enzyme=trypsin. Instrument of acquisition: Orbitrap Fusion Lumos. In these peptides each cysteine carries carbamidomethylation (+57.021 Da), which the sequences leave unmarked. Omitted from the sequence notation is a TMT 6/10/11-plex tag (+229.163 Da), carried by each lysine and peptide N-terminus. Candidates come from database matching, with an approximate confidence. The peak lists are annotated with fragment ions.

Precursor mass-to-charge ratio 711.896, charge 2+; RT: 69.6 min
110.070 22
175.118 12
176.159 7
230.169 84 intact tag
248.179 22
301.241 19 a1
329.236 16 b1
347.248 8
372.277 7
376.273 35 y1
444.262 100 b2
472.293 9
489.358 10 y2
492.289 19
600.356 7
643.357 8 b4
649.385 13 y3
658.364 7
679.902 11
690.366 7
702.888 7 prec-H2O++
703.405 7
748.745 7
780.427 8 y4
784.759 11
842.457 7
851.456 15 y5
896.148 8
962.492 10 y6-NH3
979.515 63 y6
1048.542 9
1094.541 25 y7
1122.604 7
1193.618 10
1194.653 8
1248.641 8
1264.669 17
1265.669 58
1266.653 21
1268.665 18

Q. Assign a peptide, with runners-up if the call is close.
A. VN[Deamidated]QAMCLK
Probability correct: 0.99